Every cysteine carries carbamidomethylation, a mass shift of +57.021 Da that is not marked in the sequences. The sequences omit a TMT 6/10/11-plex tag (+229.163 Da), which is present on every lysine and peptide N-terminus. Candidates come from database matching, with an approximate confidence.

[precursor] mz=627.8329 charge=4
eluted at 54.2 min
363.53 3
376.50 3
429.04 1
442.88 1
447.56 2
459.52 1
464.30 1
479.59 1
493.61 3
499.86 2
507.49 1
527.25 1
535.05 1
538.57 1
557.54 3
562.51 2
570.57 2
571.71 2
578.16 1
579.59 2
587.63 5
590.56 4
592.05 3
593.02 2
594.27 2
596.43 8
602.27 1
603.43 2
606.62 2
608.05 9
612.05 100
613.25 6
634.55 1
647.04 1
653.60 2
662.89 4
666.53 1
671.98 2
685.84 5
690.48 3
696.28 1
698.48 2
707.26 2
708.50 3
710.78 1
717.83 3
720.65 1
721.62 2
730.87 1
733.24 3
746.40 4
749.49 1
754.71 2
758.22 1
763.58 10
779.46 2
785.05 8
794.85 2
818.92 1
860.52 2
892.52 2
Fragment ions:
596.43  b3 +RPL
First choice: RPLEMEQQQAYRPEM[Oxidation]K
Posterior probability: 0.90
Could also be: RPLEM[Oxidation]EQQQAYRPEMK (0.10)
PTMs: oxidation on M15
Elemental formula: C102[13C]8H180N28[15N]2O32S2
Calculated mass: 2507.3030 Da
Mass error: -0.2 ppm
Matched intensity: 3%
Cleavages seen: 1 of 15
Species: Homo sapiens
Precursor neutral mass: 2507.302 Da
Stretches of unproven order: R1-L3, E4-K16

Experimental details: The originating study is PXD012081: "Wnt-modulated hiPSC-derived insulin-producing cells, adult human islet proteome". Organism(s): Homo sapiens. Experimental condition: run type: fraction series; material: hiPSC-derived pancreatic endocrine cells and adult pancreatic islets (mixed in TMT pool); extract: basic pH reversed-phase peptide fraction. Protein digestion was performed with trypsin. Fragmentation was carried out by CID, with Orbitrap Fusion as the instrument. Fragments were measured at unit resolution, so match them within 0.5 m/z.